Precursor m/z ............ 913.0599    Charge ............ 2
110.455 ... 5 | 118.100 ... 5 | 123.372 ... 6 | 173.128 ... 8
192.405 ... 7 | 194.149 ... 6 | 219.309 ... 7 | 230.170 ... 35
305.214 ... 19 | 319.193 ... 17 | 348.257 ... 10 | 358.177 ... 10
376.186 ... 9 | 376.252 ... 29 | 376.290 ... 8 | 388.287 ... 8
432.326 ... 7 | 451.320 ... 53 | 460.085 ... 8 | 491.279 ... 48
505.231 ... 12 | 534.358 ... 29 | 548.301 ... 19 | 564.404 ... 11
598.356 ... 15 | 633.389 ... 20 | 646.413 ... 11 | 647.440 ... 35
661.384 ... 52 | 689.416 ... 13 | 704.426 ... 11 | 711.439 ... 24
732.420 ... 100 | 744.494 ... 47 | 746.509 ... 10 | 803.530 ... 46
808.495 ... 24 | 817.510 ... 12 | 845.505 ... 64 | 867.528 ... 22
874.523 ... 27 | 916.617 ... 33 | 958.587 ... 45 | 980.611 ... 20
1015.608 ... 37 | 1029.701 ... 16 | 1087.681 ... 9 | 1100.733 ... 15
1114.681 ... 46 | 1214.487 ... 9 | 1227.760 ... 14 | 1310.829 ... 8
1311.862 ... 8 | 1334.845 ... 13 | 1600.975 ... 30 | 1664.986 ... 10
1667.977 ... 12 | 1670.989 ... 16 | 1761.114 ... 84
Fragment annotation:
mz,ion
305.21,whole tag
348.26,a1+
376.25,b1+
451.32,y1+
491.28,b2+
534.36,y2-CH4SO+
548.30,b3+
598.36,y2+
633.39,a4+
647.44,y3-CH4SO+
661.38,b4+
704.43,a5+
711.44,y3+
732.42,b5+
746.51,y4-CH4SO+
803.53,y5-CH4SO+
817.51,a6+
845.51,b6+
867.53,y5+
916.62,y6-CH4SO+
958.59,b7+
980.61,y6+
1015.61,b8+
1029.70,y7-CH4SO+
1100.73,y8-CH4SO+
1114.68,b9+
1227.76,b10+
1334.85,y10+
Peptide: [+304.2071]-ADGLAILGVLM[+15.9949]K[+304.2071] [almost certain]
Mods: a TMTpro tag on the N-terminus, oxidation on M11 and a TMTpro tag on K12; Calculated mass: 1824.1040 Da; Error: +0.7 ppm; Measured neutral mass: 1824.105 Da; Order not shown by the fragments: none

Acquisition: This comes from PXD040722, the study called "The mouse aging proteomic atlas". Material from Mus musculus was analysed. The proteins underwent trypsin digestion. These spectra were measured on Orbitrap Fusion Lumos.